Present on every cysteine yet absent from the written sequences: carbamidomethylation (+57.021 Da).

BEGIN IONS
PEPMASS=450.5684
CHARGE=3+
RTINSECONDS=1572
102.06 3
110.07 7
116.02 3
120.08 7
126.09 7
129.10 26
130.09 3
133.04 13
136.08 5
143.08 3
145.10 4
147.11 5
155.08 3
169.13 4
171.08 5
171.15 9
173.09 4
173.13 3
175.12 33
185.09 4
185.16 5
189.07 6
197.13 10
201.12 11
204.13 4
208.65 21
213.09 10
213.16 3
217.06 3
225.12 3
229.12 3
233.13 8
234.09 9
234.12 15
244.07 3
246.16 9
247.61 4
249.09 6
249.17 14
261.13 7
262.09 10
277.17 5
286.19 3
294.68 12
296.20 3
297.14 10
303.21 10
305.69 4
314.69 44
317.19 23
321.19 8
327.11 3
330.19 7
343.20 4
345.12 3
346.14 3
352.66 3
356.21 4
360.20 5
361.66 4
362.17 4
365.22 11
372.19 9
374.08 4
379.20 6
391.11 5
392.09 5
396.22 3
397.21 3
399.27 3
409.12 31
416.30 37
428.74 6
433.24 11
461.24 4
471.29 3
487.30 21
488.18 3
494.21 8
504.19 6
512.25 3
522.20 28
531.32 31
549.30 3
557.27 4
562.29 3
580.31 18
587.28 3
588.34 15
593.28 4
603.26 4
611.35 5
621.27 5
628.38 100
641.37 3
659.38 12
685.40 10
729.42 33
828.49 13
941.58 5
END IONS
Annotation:
| m/z | ion |
|---|---|
| 175.12 | y1+ |
| 303.21 | y2+ |
| 416.30 | y3+ |
| 208.65 | y3++ |
| 531.32 | y4+ |
| 628.38 | y5+ |
| 314.69 | y5++ |
| 729.42 | y6+ |
| 365.22 | y6++ |
| 828.49 | y7+ |
| 941.58 | y8+ |
| 471.29 | y8++ |
| 262.09 | b2+ |
| 409.12 | b3+ |
| 522.20 | b4+ |
| 621.27 | b5+ |
| 286.19 | y2-NH3+ |
| 399.27 | y3-NH3+ |
| 611.35 | y5-NH3+ |
| 305.69 | y5-H2O++ |
| 356.21 | y6-H2O++ |
| 244.07 | b2-H2O+ |
| 345.12 | b3-CH4SO+ |
| 391.11 | b3-H2O+ |
| 504.19 | b4-H2O+ |
| 557.27 | b5-CH4SO+ |
| 603.26 | b5-H2O+ |
| 133.04 | a1+ |
| 234.09 | a2+ |
| 494.21 | a4+ |
| 593.28 | a5+ |
| 173.13 | internal-VT-CO |
| 185.09 | internal-PD-CO |
| 185.16 | internal-LV-CO |
| 201.12 | internal-VT |
| 213.09 | internal-PD |
| 213.16 | internal-LV |
| 229.12 | internal-DL |
| 233.13 | internal-M(+15.99)L-CO |
| 249.09 | internal-TM(+15.99) |
| 261.13 | internal-M(+15.99)L |
| 360.20 | internal-M(+15.99)LV |
| 362.17 | internal-TM(+15.99)L |
| 461.24 | internal-TM(+15.99)LV |
Matches:
  CTM(+15.99)LVTPDLKR	confident, 99%
Mods: oxidation on M3 | Calculated monoisotopic mass: 1348.6843 Da | Precursor mass error: -0.7 ppm | Share of listed intensity explained: 59% | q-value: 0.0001 | Protein: Myomesin-2 (MYOM2, P54296)

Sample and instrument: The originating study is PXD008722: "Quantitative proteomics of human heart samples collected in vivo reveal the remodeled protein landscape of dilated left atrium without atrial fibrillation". Sampled organism(s): Homo sapiens. Sample conditions: material: right atrium biopsy; clinical group: mitral valve regurgitation; fraction: 12. enzyme=trypsin. Precursors were fragmented using HCD; instrument: Q Exactive.